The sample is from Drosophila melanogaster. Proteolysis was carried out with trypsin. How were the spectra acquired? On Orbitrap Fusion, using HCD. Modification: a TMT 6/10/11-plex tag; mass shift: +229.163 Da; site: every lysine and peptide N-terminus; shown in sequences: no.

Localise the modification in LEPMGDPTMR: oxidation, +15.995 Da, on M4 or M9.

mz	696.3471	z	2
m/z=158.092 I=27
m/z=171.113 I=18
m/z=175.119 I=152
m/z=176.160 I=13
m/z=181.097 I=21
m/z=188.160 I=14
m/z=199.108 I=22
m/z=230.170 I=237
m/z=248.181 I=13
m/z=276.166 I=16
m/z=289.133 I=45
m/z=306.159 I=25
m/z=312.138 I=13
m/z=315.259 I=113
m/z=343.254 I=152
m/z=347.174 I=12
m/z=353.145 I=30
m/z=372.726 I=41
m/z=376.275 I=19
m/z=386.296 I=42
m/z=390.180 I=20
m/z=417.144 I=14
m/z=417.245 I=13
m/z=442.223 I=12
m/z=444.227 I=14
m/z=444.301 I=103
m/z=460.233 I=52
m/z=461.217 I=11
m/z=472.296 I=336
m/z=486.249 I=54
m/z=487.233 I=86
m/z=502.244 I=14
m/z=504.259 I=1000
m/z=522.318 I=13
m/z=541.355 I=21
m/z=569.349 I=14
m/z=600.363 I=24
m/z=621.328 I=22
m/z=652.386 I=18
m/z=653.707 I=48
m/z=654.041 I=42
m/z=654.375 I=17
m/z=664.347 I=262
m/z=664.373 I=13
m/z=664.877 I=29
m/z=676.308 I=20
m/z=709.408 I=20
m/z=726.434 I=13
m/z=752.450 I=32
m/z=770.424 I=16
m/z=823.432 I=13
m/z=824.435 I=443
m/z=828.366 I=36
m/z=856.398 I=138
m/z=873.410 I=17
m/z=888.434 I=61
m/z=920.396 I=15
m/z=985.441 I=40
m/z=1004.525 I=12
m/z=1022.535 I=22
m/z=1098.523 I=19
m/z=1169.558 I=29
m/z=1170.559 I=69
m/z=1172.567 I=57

When tested against y2 at 306.159, y4 at 504.259 and b6 at 888.434, the placement at M4 holds and the placement at M9 does not. Answer: M4 (LEPM(+15.99)GDPTMR).

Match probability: 99%
Peak labels: 158.092 = y1-NH3, 171.113 = internal-PT-CO, 175.119 = y1, 181.097 = internal-PT-H2O, 199.108 = internal-PT, 230.170 = whole tag, 289.133 = y2-NH3, 306.159 = y2, 315.259 = a1, 343.254 = b1, 390.180 = y3-NH3, 417.144 = internal-PM(+15.99)GD, 444.301 = a2, 472.296 = b2, 486.249 = y4-H2O, 487.233 = y4-NH3, 504.259 = y4, 541.355 = a3, 569.349 = b3, 652.386 = b4-CH4SO, 664.347 = precursor-CH4SO++, 676.308 = y6, 709.408 = b5-CH4SO, 824.435 = b6-CH4SO, 856.398 = y8-CH4SO, 888.434 = b6, 920.396 = y8, 985.441 = y9-CH4SO, 1022.535 = b8-CH4SO